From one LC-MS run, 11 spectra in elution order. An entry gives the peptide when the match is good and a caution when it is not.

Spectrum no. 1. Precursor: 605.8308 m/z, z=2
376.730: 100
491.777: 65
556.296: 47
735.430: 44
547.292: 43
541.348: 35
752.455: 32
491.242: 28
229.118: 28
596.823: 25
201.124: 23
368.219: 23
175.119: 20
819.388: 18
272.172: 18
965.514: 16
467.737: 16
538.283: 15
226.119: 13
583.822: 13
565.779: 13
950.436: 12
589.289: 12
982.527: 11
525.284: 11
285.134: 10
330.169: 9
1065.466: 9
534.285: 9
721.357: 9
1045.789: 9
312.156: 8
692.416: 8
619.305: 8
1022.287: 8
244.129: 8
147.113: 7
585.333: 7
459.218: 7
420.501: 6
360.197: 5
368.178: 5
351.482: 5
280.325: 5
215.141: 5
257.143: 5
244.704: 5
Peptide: VETEPVQRPR - 0.90
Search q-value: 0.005
Labelled peaks:
175.119	y1
201.124	a2
229.118	b2
272.172	y2
312.156	b3-H2O
330.169	b3
368.219	y6-NH3++
376.730	y6++
491.777	y8++
547.292	y9-H2O++
556.296	y9++
596.823	precursor-H2O++
735.430	y6-NH3
752.455	y6
965.514	y8-NH3

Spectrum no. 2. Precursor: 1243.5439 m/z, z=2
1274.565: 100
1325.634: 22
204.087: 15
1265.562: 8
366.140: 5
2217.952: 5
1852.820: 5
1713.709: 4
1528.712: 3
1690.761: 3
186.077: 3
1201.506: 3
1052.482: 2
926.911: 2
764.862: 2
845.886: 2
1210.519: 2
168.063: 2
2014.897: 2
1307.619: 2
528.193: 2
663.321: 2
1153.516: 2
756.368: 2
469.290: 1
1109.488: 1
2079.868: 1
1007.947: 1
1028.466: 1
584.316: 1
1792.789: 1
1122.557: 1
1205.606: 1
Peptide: no confident match

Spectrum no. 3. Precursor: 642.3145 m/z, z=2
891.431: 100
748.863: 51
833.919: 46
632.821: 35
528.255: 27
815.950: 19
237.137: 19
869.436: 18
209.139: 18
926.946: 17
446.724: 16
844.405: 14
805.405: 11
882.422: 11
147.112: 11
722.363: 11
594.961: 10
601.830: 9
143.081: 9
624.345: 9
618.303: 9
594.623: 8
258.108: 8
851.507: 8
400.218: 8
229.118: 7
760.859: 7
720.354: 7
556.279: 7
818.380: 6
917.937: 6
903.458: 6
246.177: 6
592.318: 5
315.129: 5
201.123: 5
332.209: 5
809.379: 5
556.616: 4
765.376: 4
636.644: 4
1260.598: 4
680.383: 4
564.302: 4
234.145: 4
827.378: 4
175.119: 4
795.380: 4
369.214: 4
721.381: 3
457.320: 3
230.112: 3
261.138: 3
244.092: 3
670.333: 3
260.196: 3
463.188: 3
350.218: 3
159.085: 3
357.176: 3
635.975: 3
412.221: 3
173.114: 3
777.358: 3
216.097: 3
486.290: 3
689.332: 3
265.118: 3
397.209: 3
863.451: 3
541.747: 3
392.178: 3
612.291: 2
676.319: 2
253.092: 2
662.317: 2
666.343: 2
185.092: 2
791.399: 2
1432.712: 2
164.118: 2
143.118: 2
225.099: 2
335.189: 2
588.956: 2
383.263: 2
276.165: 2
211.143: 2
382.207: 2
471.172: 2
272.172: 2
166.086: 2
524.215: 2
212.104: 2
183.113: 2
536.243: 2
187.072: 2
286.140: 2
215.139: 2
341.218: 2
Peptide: no reliable match

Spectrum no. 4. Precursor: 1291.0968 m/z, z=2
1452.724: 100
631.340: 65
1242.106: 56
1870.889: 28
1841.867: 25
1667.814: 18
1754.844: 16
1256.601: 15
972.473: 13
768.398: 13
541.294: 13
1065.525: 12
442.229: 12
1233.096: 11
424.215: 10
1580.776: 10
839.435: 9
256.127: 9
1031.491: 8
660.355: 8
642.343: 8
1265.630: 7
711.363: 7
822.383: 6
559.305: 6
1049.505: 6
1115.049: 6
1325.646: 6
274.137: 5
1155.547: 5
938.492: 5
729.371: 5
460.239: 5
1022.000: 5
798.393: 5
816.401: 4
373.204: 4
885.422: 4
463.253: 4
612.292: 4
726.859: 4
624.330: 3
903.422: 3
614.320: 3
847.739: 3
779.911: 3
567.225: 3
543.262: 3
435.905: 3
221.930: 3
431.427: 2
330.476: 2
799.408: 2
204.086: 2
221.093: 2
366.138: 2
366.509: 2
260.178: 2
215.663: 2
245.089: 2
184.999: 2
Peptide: no confident match

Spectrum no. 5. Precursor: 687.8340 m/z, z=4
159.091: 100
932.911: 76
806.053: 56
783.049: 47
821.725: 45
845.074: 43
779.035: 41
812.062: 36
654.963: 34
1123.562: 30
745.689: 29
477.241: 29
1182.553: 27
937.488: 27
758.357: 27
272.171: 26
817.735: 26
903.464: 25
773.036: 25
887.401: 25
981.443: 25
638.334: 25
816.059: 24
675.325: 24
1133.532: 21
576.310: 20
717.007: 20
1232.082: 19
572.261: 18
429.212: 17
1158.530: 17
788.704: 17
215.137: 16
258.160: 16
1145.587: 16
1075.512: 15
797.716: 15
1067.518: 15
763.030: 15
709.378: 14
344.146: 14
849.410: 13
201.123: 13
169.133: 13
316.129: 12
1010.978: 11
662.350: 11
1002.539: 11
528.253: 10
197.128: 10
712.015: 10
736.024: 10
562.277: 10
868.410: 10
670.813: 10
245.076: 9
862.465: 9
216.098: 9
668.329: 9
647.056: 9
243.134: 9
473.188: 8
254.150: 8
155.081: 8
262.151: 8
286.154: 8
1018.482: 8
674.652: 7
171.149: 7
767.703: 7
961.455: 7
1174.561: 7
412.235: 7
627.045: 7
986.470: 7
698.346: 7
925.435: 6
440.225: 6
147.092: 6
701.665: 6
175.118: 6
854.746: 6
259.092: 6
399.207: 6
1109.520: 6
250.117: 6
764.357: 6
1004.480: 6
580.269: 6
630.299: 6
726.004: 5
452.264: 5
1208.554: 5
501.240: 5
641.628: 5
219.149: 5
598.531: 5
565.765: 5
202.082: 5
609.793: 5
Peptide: unassigned

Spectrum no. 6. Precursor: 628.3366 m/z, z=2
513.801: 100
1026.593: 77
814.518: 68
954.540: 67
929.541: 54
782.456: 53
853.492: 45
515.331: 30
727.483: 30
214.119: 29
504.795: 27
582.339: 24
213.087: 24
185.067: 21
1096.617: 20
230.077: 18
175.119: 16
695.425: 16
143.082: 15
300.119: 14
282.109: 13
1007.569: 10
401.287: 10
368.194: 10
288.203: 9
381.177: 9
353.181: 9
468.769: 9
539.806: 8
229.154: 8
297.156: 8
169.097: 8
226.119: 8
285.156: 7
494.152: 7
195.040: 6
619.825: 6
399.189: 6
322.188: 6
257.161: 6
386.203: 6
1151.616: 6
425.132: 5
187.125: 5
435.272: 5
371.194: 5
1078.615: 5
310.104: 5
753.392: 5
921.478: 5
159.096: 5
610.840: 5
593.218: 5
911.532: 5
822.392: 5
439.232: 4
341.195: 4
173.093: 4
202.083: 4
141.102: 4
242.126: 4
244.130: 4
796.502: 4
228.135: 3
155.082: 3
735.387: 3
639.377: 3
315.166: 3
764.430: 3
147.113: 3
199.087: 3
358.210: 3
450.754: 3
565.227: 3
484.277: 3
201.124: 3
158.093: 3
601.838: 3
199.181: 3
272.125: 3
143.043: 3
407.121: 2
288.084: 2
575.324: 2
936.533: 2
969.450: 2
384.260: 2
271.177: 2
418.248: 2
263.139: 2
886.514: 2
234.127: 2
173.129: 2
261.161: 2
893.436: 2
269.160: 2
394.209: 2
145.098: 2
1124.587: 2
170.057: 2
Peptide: DNPDSVLNLLR - 0.99
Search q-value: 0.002
Labelled peaks:
158.093	y1-NH3
175.119	y1
202.083	a2
213.087	internal PD
228.135	internal LN
230.077	b2
271.177	y2-NH3
282.109	internal PDS-H2O
288.203	y2
300.119	internal PDS
310.104	b3-NH3
384.260	y3-NH3
399.189	internal PDSV
401.287	y3
425.132	b4-NH3
504.795	y9-H2O++
513.801	y9++
515.331	y4
619.825	precursor-NH3++
727.483	y6
796.502	y7-H2O
814.518	y7
911.532	y8-H2O
929.541	y8
1026.593	y9

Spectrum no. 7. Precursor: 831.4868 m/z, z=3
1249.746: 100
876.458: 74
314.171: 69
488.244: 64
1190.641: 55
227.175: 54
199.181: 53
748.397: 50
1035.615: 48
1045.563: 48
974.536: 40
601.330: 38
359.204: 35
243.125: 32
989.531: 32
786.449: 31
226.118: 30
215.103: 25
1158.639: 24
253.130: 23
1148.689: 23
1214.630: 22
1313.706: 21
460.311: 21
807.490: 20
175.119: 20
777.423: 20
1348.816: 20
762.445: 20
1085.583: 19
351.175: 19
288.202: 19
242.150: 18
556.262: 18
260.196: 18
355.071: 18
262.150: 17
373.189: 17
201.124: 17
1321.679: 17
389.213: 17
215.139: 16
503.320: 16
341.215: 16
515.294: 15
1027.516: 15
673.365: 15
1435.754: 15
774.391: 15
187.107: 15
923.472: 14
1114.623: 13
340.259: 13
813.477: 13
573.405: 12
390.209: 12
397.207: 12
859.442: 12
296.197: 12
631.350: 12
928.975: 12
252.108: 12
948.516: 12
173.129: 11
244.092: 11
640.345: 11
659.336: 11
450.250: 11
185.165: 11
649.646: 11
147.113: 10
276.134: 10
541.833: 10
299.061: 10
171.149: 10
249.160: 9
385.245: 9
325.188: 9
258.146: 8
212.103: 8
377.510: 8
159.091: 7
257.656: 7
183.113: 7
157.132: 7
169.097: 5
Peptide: unknown

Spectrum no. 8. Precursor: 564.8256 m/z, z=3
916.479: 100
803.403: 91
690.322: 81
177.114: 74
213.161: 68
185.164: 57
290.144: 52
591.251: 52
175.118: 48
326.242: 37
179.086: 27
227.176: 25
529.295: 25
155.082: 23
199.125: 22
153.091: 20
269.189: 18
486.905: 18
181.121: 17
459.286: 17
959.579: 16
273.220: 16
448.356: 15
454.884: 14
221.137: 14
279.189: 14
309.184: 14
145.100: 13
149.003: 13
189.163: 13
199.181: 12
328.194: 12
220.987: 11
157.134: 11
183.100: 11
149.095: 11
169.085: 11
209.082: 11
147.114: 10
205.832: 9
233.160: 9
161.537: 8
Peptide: none found

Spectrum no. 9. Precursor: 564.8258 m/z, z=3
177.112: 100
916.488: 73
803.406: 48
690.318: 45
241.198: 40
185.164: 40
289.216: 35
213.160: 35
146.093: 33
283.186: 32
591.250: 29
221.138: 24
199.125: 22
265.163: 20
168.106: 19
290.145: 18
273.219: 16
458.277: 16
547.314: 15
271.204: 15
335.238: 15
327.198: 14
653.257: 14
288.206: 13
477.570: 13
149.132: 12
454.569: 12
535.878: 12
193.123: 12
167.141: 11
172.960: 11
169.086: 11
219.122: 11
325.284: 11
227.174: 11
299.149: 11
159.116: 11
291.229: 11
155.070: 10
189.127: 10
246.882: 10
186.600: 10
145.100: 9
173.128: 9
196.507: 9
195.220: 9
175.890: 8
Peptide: not identified

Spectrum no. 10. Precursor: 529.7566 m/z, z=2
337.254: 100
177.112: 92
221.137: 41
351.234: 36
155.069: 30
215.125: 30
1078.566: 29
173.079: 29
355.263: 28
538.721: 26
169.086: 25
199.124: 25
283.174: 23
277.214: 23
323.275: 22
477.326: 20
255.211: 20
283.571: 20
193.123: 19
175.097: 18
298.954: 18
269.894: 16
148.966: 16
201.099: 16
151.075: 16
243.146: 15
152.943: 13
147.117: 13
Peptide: unknown

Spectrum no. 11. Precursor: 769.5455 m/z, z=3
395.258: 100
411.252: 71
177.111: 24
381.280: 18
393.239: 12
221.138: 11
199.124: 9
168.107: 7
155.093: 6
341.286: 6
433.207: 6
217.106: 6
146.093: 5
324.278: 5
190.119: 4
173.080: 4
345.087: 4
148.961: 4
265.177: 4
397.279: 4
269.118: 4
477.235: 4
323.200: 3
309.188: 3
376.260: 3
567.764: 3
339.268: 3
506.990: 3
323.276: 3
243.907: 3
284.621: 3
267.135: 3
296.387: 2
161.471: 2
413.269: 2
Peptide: unidentified

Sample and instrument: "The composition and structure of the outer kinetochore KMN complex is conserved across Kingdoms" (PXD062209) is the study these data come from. Taxon: Arabidopsis thaliana. Experimental condition: material: cell suspension culture; extract: GSrhino affinity purification, on-bead digest. The digest was prepared with trypsin. Data were collected on Q Exactive.